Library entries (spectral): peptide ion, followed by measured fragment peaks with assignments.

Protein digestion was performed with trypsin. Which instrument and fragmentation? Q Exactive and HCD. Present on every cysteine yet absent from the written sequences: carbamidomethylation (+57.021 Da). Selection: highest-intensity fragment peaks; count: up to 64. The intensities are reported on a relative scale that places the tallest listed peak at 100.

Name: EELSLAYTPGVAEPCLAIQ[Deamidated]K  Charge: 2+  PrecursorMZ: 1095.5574
173.129/5[int. LS-CO]  183.113/7[int. LS-H2O]  201.087/5[int. AE]  201.123/9[int. LS]  231.098/6[a2]  235.108/4[int. AY]
237.123/4[int. YT-CO]  241.082/6[b2-H2O]  243.134/4[int. EL]  244.165/4  254.150/8[int. PGV]  258.091/7[int. PC]
258.145/4[y2-H2O]  259.092/27[b2]  265.118/5[int. YT]  272.161/7[int. SLA]  276.155/5[y2]  296.197/5
312.155/8  325.187/4[int. PGVA]  326.171/4  330.130/5  336.155/5[int. AYT]  354.166/9[b3-H2O]
360.140/4  371.175/8[int. PCL]  372.177/12[b3]  383.193/6  389.239/5[y3]  423.187/19
425.239/5  441.198/24[b4-H2O]  442.213/16[int. PCLA]  454.230/12[int. PGVAE]  459.208/7[b4]  460.277/8[y4]
496.278/4  512.236/9  530.247/6  536.272/10  553.244/4  554.283/8[b5-H2O]
555.295/10[int. PCLAI]  571.253/4  572.294/4[b5]  573.361/4[y5]  625.319/10[b6-H2O]  642.337/4[y12 2+]
643.333/8[b6]  684.338/6[int. PCLAIQ[Deamidated]]  776.344/4  824.397/5  830.444/60[y7]  889.430/5[b8-H2O]
895.434/9  959.487/8[y8]  1008.518/9  1030.523/17[y9]  1137.562/7  1186.615/9[y11]
1283.667/100[y12]  1384.715/29[y13]  1547.778/21[y14]  1618.817/15[y15]
ID confidence: 0.99

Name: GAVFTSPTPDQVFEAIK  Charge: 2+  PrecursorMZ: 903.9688
129.102/9[y1-H2O]  136.076/7  147.113/11[y1]  157.134/9[int. AI-CO]  171.076/7  171.113/11[int. AV]
183.113/16  185.092/9[int. SP]  185.129/7[int. AI]  199.108/10[int. PT]  200.139/6[a3]  216.098/11
219.149/8[int. VF-CO]  221.129/8[int. FT-CO]  228.134/68[b3]  230.113/9  231.113/14[int. FT-H2O]  247.144/7[int. VF]
249.123/17[int. FT]  284.160/8  299.135/14  315.166/9  318.145/9  325.187/7
329.182/6  330.181/12  331.234/8[y3]  341.145/11[int. PDQ]  347.208/8[a4]  360.236/10
375.203/8[b4]  377.182/9  398.203/13  440.213/10[int. PDQV]  446.204/6  458.241/8[b5-H2O]
460.277/10[y4]  464.215/7  476.251/7[b5]  523.780/12[y9 2+]  527.261/7  545.273/15[b6-H2O]
563.284/6[b6]  587.283/6[int. PDQVF]  607.345/20[y5]  622.831/11[y11 2+]  638.315/7[int. PTPDQV]  787.362/9
834.472/10[y7]  847.442/14  896.500/7  914.428/9  960.496/8  985.464/10
1046.553/57[y9]  1098.543/8  1147.603/11[y10]  1226.646/7[y11-H2O]  1244.654/100[y11]  1331.686/47[y12]
1432.733/31[y13]  1495.702/6  1496.702/7  1579.799/6[y14]
ID confidence: 0.99